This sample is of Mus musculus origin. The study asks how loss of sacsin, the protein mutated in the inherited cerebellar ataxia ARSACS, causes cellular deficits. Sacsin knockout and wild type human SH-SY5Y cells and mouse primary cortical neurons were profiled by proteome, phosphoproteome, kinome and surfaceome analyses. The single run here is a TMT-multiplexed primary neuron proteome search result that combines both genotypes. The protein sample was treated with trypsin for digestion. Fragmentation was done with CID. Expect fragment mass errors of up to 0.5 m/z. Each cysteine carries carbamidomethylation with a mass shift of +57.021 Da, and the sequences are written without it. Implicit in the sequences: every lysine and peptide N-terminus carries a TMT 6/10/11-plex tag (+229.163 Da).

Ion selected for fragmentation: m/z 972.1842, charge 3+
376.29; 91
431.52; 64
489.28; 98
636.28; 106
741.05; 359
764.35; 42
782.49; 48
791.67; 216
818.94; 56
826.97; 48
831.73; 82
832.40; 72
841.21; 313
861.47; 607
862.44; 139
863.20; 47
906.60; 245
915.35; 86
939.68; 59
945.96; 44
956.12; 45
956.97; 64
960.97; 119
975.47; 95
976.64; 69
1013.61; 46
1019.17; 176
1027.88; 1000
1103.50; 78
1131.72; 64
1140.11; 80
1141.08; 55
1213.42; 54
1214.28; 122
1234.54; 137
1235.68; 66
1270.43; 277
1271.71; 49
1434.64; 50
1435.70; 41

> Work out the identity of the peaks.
[(376.29, "y1 +K"), (489.28, "y2 +I"), (636.28, "y3 +F"), (764.35, "y4 +Q"), (861.47, "y5 +P"), (975.47, "y6 +N"), (1103.50, "y7 +Q"), (1234.54, "y8 +M"), (1434.64, "y10 +TV"), (818.94, "y12(2+) +SD"), (741.05, "b11(2+)"), (791.67, "b12(2+) +T"), (841.21, "b13(2+) +V"), (906.60, "b14(2+) +M"), (1027.88, "b16(2+) +QN"), (1140.11, "b18(2+) +PQ"), (1213.42, "b19(2+) +F"), (1270.43, "b20(2+) +I"), (782.49, "b12-H2O(2+)"), (831.73, "b13-H2O(2+)"), (862.44, "y5 iso1"), (976.64, "y6 iso1"), (1235.68, "y8 iso1"), (1435.70, "y10 iso1")]

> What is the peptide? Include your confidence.
IRGESELYTSDTVMQNPQFIK
Confidence in the match: 99%

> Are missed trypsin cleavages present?
missed=1; after R2.

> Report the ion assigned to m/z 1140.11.
m/z 1140.11 is assigned as b18(2+), that is, the first 18 residues (IRGESELYTSDTVMQNPQ), charge 2+.